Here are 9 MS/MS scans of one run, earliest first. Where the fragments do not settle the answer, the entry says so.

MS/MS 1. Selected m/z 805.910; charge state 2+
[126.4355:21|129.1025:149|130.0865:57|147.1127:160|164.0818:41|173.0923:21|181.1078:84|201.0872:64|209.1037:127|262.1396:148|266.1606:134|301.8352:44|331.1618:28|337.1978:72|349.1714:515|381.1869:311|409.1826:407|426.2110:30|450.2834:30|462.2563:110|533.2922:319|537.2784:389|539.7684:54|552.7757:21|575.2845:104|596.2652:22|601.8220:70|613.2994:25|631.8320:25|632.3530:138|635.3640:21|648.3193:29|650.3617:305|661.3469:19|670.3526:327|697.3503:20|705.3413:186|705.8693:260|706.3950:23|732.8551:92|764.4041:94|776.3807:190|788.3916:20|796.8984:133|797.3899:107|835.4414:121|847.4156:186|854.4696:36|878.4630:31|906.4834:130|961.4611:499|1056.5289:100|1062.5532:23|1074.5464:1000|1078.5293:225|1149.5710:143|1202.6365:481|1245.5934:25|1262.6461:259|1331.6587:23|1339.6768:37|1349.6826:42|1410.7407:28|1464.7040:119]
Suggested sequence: no peptide assigned

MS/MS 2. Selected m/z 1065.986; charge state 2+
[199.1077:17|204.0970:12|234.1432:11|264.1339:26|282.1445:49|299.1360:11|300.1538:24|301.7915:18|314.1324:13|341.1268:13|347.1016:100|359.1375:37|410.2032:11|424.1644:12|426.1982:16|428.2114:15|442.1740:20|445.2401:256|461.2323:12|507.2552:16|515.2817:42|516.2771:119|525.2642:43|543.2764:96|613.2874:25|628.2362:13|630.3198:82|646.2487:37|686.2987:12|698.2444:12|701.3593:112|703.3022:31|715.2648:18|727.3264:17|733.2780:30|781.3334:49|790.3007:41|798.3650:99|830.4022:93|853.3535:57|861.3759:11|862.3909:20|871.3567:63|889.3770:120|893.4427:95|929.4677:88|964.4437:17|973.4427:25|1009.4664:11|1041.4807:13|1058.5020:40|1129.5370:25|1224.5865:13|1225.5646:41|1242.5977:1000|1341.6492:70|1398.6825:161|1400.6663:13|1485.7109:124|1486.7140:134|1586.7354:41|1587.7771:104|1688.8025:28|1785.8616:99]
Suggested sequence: no confident match

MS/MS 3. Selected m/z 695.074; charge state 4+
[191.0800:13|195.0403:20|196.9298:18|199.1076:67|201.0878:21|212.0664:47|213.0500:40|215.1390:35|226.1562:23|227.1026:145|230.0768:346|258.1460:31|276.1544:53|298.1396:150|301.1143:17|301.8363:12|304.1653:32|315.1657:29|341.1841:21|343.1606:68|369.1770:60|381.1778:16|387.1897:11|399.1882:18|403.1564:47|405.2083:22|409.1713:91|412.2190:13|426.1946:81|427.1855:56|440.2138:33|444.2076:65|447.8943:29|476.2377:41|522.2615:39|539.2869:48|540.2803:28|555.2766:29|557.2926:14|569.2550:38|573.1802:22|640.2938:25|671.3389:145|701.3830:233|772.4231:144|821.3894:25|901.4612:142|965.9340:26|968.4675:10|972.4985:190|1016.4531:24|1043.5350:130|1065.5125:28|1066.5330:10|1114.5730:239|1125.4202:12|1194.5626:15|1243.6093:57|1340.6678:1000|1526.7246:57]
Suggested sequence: none found

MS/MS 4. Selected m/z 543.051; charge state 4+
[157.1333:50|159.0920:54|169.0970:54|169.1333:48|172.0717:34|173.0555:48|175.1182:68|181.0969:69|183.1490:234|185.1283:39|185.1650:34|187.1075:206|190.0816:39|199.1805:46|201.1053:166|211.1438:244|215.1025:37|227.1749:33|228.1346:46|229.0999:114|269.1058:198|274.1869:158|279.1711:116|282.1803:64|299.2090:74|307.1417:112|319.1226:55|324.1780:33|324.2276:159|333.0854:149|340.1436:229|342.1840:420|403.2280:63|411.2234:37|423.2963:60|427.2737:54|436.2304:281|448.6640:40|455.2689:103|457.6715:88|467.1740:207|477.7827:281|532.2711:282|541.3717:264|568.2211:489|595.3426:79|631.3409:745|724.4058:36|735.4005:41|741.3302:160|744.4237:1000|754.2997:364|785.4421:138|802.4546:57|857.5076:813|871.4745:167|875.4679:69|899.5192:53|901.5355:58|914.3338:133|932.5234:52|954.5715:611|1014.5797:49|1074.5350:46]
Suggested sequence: no peptide assigned
Part of the spectrum fits: MPLLVEEVR/2 at m/z 543.30, with y1+ (175.1182), b2+ (229.0999), y2+ (274.1869), b3+ (342.1840), y3+ (403.2280), b4+ (455.2689), y4+ (532.2711), y5+ (631.3409), y6+ (744.4237), y7+ (857.5076)

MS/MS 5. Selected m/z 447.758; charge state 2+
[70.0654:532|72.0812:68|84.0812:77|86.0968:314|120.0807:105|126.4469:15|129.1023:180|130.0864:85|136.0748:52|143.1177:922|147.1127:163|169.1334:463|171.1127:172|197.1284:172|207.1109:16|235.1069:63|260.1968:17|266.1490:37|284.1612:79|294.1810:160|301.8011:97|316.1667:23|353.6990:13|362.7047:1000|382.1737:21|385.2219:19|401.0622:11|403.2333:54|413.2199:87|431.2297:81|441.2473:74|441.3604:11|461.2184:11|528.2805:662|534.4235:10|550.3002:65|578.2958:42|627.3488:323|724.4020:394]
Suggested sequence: VPSFFAVK
Confidence: 0.70
Runners-up: none
Marked peaks: imm. P (70.0654), imm. V (72.0812), imm. K-NH3 (84.0812), imm. F (120.0807), y1-H2O+ (129.1023), y1-NH3+ (130.0864), y1+ (147.1127), a2+ (169.1334), b2+ (197.1284), b3-H2O+ (266.1490), b3+ (284.1612), internal-SFF (382.1737), a4+ (403.2333), b4-H2O+ (413.2199), b4+ (431.2297), a5+ (550.3002), b5+ (578.2958)

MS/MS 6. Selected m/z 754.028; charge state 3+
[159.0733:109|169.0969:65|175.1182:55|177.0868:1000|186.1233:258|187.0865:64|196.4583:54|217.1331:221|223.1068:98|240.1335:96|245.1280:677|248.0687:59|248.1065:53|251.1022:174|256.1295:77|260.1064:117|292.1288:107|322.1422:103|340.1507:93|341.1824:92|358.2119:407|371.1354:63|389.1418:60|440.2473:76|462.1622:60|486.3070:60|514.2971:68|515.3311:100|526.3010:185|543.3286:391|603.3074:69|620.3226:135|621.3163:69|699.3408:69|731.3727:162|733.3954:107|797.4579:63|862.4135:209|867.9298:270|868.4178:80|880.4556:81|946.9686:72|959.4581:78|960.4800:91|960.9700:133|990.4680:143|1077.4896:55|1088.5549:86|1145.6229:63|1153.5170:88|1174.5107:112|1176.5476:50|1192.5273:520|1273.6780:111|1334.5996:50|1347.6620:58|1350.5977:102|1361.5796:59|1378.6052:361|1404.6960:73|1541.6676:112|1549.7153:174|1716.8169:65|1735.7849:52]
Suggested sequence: none found

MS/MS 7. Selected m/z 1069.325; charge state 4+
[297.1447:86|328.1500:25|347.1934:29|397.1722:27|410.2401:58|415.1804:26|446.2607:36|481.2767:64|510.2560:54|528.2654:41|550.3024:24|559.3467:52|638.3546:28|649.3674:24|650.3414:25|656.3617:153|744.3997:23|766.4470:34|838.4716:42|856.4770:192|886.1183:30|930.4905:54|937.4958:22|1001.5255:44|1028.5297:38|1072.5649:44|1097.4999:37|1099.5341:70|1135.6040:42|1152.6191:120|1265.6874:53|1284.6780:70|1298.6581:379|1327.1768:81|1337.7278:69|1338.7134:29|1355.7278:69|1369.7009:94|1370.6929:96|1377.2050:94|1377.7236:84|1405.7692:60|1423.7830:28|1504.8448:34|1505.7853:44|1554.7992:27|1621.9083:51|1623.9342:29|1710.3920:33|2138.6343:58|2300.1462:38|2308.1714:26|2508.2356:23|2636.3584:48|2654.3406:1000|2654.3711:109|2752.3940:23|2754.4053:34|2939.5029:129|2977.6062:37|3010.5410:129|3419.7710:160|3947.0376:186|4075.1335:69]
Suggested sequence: unassigned

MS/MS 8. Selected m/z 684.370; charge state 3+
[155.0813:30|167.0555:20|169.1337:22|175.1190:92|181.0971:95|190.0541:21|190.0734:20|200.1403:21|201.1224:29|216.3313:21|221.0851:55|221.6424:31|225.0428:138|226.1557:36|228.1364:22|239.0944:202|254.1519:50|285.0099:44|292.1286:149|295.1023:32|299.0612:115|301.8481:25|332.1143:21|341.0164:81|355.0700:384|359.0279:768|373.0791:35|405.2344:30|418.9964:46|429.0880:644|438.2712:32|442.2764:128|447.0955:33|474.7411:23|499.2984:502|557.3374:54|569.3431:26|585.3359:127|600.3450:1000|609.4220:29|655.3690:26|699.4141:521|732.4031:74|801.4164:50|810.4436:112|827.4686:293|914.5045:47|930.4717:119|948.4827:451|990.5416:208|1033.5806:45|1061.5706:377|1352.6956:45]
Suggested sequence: none found

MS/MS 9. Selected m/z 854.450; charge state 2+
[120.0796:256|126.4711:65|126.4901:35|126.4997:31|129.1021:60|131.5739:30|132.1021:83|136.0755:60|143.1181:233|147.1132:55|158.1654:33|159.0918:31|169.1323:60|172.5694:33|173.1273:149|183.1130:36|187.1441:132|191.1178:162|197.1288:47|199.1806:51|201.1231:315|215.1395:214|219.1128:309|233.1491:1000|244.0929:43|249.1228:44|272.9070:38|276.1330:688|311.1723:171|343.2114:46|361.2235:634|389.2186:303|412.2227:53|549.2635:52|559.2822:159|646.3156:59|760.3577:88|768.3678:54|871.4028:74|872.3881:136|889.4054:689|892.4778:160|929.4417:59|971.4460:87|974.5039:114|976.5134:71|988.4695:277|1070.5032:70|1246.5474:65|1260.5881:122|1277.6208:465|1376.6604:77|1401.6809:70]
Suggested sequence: unidentified

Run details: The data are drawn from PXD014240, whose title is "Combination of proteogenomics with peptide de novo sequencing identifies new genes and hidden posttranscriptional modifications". Sample origin: Sordaria macrospora. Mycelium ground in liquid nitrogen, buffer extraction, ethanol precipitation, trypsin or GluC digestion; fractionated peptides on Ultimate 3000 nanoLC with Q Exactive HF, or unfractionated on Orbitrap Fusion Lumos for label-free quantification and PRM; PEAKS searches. Experimental condition: strain: R19027 (wild type); genotype: wild type; genome: PRJNA391581; material: mycelium; time: 7 days; medium: BMM liquid medium; method: trypsin digestion, pH 8. Proteolysis was carried out with trypsin.